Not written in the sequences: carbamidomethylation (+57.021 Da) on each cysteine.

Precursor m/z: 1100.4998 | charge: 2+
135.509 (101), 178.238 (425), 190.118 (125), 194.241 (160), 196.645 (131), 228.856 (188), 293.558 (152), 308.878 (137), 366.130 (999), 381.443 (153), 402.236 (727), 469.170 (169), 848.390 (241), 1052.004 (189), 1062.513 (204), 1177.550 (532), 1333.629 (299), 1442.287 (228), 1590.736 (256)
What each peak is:
- 402.236: y4
- 848.390: y8
- 1062.513: y10
- 1177.550: y11
- 1333.629: y13
- 1590.736: y15
- 366.130: b3
Proposed sequence: YSDMIEQGVDLTGCQTPSAK, probable, 90%
PTMs: only the fixed ones | Formula: C91H146N24O35S2 | Monoisotopic mass: 2198.9824 Da | Cleavages seen: 7 of 19 | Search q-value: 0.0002 | Observed mass: 2198.985 Da

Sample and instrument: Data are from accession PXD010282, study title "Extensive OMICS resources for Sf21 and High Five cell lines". Organisms in this study: Spodoptera frugiperda and Trichoplusia ni. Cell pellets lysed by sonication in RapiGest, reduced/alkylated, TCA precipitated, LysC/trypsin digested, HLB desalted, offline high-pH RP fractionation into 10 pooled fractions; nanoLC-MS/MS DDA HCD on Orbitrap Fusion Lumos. Cleavage enzyme: trypsin. These are deconvoluted peaks, so an ion of higher charge, the precursor included, can appear at its 1+ m/z.